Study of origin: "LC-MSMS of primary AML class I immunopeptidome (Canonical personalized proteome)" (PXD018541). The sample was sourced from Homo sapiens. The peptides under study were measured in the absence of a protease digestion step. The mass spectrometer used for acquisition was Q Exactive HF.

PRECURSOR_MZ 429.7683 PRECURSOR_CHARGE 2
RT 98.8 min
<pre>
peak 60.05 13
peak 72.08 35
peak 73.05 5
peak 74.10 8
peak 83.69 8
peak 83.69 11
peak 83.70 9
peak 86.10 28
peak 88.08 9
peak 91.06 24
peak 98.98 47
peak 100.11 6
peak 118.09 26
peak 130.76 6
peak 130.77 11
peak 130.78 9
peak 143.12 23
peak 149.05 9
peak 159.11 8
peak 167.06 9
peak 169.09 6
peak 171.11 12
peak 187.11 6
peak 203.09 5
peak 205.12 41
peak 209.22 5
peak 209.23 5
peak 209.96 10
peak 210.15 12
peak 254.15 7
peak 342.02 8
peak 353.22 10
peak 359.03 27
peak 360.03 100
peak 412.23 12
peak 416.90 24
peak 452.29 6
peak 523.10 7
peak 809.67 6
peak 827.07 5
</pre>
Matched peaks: 118.09 y1 +V | 205.12 y2 +S | 171.11 b2 +GL | 187.11 y2-18 | 143.12 a2 | 60.05 imm S | 72.08 imm V | 86.10 imm L/I
Proposed peptide: GLVASLISV, medium; else LQVSLLSV, very low
Different peptides fit this precursor.
Measured neutral mass: 857.522 Da